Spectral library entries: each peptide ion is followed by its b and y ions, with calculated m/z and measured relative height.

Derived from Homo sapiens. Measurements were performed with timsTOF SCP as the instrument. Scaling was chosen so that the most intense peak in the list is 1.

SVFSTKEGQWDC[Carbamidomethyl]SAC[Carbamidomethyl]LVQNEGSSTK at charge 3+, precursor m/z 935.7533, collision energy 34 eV
(248.1605, 0.39) <y2>
(334.1761, 0.71) <b3>
(335.1925, 0.46) <y3>
(421.2082, 0.47) <b4>
(422.2245, 0.51) <y4>
(475.2329, 0.85) <y9^2>
(479.2460, 0.73) <y5>
(482.7404, 0.28) <b9^2>
(522.2559, 0.78) <b5>
(531.7749, 1.00) <y10^2>
(575.7800, 0.47) <b10^2>
(608.2886, 0.62) <y6>
(611.7902, 0.66) <y11^2>
(633.2935, 0.65) <b11^2>
(647.3088, 0.72) <y12^2>
(650.3508, 0.68) <b6>
(713.3088, 0.95) <b12^2>
(722.3315, 0.66) <y7>
(756.8248, 0.75) <b13^2>
(770.8401, 0.94) <y14^2>
(779.3934, 0.82) <b7>
(792.3434, 0.09) <b14^2>
(828.3536, 0.94) <y15^2>
(836.4149, 0.42) <b8>
(850.3901, 0.79) <y8>
(872.3587, 0.29) <b15^2>
(928.9008, 0.56) <b16^2>
(949.4585, 0.12) <y9>
(964.4734, 0.24) <b9>
(978.4349, 0.57) <b17^2>
(1042.4642, 0.60) <b18^2>
(1062.5426, 0.35) <y10>
(1142.5021, 0.19) <y20^2>
(1222.5732, 0.41) <y11>

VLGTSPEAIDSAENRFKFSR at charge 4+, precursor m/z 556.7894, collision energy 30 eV
(371.2289, 0.59) <b4>
(409.2194, 0.44) <y3>
(420.7456, 0.38) <y6^2>
(477.7670, 0.17) <y7^2>
(537.3143, 0.48) <y4>
(555.3137, 0.42) <b6>
(621.3229, 0.42) <y10^2>
(678.8364, 0.60) <y11^2>
(684.3828, 0.29) <y5>
(735.3784, 1.00) <y12^2>
(770.8970, 0.40) <y13^2>
(835.4183, 0.58) <y14^2>
(883.9446, 0.41) <y15^2>
(927.4607, 0.16) <y16^2>

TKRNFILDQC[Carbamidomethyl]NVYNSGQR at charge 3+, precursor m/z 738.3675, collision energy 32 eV
(281.1406, 0.69) <y5^2>
(360.1990, 0.36) <y3>
(380.7269, 0.99) <b6^2>
(412.2065, 0.49) <y7^2>
(437.2689, 0.84) <b7^2>
(447.2310, 0.37) <y4>
(469.2279, 0.57) <y8^2>
(494.7823, 1.00) <b8^2>
(500.2939, 0.27) <b4>
(549.2433, 0.60) <y9^2>
(558.8116, 0.63) <b9^2>
(561.2739, 0.81) <y5>
(613.2726, 0.50) <y10^2>
(638.8270, 0.91) <b10^2>
(647.3624, 0.45) <b5>
(695.8484, 0.53) <b11^2>
(724.3373, 0.58) <y6>
(727.3281, 0.40) <y12^2>
(745.3826, 0.88) <b12^2>
(760.4464, 0.45) <b6>
(823.4057, 0.29) <y7>
(826.9143, 0.32) <b13^2>
(873.5305, 0.33) <b7>
(883.9358, 0.17) <b14^2>
(937.4486, 0.50) <y8>
(988.5574, 0.48) <b8>
(992.4763, 0.25) <y16^2>
(1019.9918, 0.76) <b17^2>

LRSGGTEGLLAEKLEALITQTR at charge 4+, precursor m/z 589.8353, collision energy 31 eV
(270.1924, 0.23) <b2>
(401.7427, 0.13) <y7^2>
(404.2252, 0.14) <y3>
(414.2459, 0.11) <b4>
(436.2352, 0.47) <b9^2>
(471.2674, 0.17) <b5>
(492.7773, 0.39) <b10^2>
(505.2729, 1.00) <y4>
(528.2958, 0.20) <b11^2>
(572.3151, 0.26) <b6>
(586.8535, 0.18) <y10^2>
(618.3569, 0.68) <y5>
(651.3748, 0.35) <y11^2>
(656.8646, 0.17) <b13^2>
(686.8934, 0.20) <y12^2>
(701.3577, 0.18) <b7>
(713.4066, 0.03) <b14^2>
(731.4410, 0.20) <y6>
(743.4354, 0.44) <y13^2>
(758.3792, 0.29) <b8>
(777.9279, 0.12) <b15^2>
(799.9774, 0.27) <y14^2>
(802.4781, 0.17) <y7>
(813.4465, 0.32) <b16^2>
(828.4882, 0.28) <y15^2>
(871.4632, 0.50) <b9>
(926.5306, 0.09) <b18^2>
(931.5208, 0.25) <y8>
(984.5472, 0.14) <b10>
(1044.6047, 0.20) <y9>
(1184.6270, 0.14) <b12>

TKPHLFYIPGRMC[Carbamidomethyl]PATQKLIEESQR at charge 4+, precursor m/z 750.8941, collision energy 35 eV
(230.1499, 0.69) <b2>
(324.6510, 0.82) <y5^2>
(390.2096, 0.57) <y3>
(437.7351, 0.47) <y7^2>
(464.2616, 0.40) <b4>
(500.7844, 0.48) <b8^2>
(501.7826, 0.40) <y8^2>
(519.2521, 0.44) <y4>
(565.8118, 0.44) <y9^2>
(577.3456, 0.46) <b5>
(648.2947, 0.20) <y5>
(655.8721, 0.34) <b11^2>
(724.4141, 0.38) <b6>
(761.3788, 1.00) <y6>
(780.3959, 0.90) <y13^2>
(845.9162, 0.69) <y14^2>
(874.4629, 0.67) <y7>
(885.4526, 0.26) <b15^2>
(887.4774, 0.38) <b7>
(935.9764, 0.60) <b16^2>
(1001.0038, 0.40) <y17^2>
(1002.5579, 0.31) <y8>
(1057.5459, 0.46) <y18^2>
(1130.6165, 0.23) <y9>

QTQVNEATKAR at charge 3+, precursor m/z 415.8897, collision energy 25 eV
(230.1135, 0.62) <b2>
(246.1561, 0.33) <y2>
(374.2510, 0.42) <y3>
(395.2143, 0.33) <y7^2>
(444.7485, 0.28) <y8^2>
(457.2405, 0.34) <b4>
(475.2987, 0.56) <y4>
(546.3358, 1.00) <y5>
(559.3016, 0.46) <y10^2>
(571.2834, 0.28) <b5>
(675.3784, 0.42) <y6>
(789.4213, 0.34) <y7>
(888.4897, 0.35) <y8>

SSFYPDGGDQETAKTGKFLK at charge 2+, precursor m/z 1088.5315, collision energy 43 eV
(322.1397, 0.80) <b3>
(485.2031, 0.27) <b4>
(592.3817, 0.43) <y5>
(693.4294, 1.00) <y6>
(754.3043, 0.84) <b7>
(926.3527, 0.31) <b9>

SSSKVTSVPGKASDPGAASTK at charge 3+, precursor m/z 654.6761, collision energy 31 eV
(316.1741, 0.29) <y7^2>
(335.1925, 0.46) <y3>
(390.1983, 0.51) <b4>
(406.2296, 0.27) <y4>
(477.2668, 0.36) <y5>
(489.2667, 0.76) <b5>
(565.3142, 0.36) <b12^2>
(590.3144, 0.40) <b6>
(593.8068, 1.00) <y13^2>
(631.3409, 0.72) <y7>
(643.3409, 0.40) <y14^2>
(666.3437, 0.71) <b14^2>
(677.3464, 0.21) <b7>
(737.3808, 0.13) <y16^2>
(743.3808, 0.23) <b16^2>
(746.3679, 0.40) <y8>
(776.4149, 0.30) <b8>
(778.8994, 0.37) <b17^2>
(833.4000, 0.21) <y9>
(857.9340, 0.31) <b19^2>
(894.4785, 0.30) <y19^2>
(904.4371, 0.21) <y10>
(1032.5320, 0.20) <y11>
(1058.5841, 0.28) <b11>
(1186.6062, 0.28) <y13>

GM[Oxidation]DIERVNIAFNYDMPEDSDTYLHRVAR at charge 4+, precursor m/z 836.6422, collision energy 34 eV
(251.1664, 1.00) <y4^2>
(320.0911, 0.56) <b3>
(345.2245, 0.32) <y3>
(359.6631, 0.86) <b6^2>
(433.1751, 0.21) <b4>
(457.7696, 0.90) <y7^2>
(466.2187, 0.63) <b8^2>
(501.3256, 0.54) <y4>
(508.2934, 0.70) <y8^2>
(522.7607, 0.63) <b9^2>
(558.2793, 0.75) <b10^2>
(562.2177, 0.76) <b5>
(609.3229, 0.51) <y10^2>
(631.8135, 0.52) <b11^2>
(638.3845, 0.31) <y5>
(666.8364, 0.39) <y11^2>
(688.8350, 0.83) <b12^2>
(718.3188, 0.82) <b6>
(731.3577, 0.72) <y12^2>
(770.3666, 0.64) <b13^2>
(779.8840, 0.68) <y13^2>
(817.3873, 0.41) <b7>
(827.8801, 0.50) <b14^2>
(845.4043, 0.80) <y14^2>
(893.4004, 0.33) <b15^2>
(902.9178, 0.34) <y15^2>
(914.5319, 0.17) <y7>
(931.4302, 0.52) <b8>
(984.4495, 0.44) <y16^2>
(1041.4709, 0.74) <y17^2>
(1044.5143, 0.23) <b9>
(1115.0051, 0.75) <y18^2>
(1115.5514, 0.27) <b10>
(1150.5237, 0.56) <y19^2>
(1215.5149, 0.60) <b21^2>